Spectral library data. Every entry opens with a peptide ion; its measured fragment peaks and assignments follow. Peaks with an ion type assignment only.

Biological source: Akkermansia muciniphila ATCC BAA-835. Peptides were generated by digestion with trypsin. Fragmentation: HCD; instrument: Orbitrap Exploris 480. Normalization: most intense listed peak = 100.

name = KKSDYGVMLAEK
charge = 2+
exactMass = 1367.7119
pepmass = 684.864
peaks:
1112.529:100 <y10>
129.102:80 <y1-H2O>
620.816:39 <y11++>
910.470:30 <y8>
1240.623:29 <y11>
676.354:26 <precursor-NH3++>
147.113:25 <y1>
675.859:23 <precursor-H2O++>
347.193:23 <y3>
257.197:22 <b2>
1093.569:20 <b10>
1222.615:20 <b11>
591.316:19 <y5>
747.408:18 <y7>
276.155:17 <y2>
1025.500:16 <y9>
1022.534:15 <b9>
909.449:14 <b8>
258.145:14 <y2-H2O>
460.277:13 <y4>
459.256:13 <b4>
778.412:10 <b7>
130.086:10 <y1-NH3>
101.107:9 <a1>
240.171:8 <b2-NH3>
511.771:7 <b9++>
612.303:6 <y11-NH3++>
611.811:6 <b11++>
892.452:4 <y8-H2O>
239.187:4 <b2-H2O>
547.288:3 <b10++>
Match probability: 0.99

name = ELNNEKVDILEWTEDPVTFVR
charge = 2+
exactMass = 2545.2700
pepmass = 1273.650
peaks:
718.424:100 <y6>
1265.142:46 <precursor-NH3++>
1249.621:25 <y10>
827.426:23 <b7>
1491.749:20 <y12>
1378.664:20 <y11>
1063.543:19 <y9>
942.454:18 <b8>
1264.642:18 <precursor-H2O++>
1055.537:14 <b9>
600.262:14 <b5>
175.119:11 <y1>
1819.930:11 <y15 isotope>
833.451:11 <y7>
809.417:10 <b7-H2O>
582.250:8 <b5-H2O>
1828.874:8 <b15>
522.303:8 <y4>
962.492:8 <y8>
1297.658:8 <b11>
1818.936:7 <y15>
1604.834:7 <y13>
1168.626:7 <b10>
1152.588:6 <y19++>
728.356:6 <b6>
974.016:6 <y16++>
810.407:6 <b7-NH3>
1038.525:6 <y17++>
421.255:5 <y3>
583.240:5 <b5-NH3>
471.217:4 <b4>
711.328:4 <b6-NH3>
925.433:4 <b8-NH3>
924.440:4 <b8-H2O>
358.135:4 <int. NNE>
274.188:3 <y2>
799.432:3 <a7>
229.093:3 <int. NN>
453.209:3 <b4-H2O>
454.190:3 <b4-NH3>
357.173:3 <b3>
Match probability: 0.99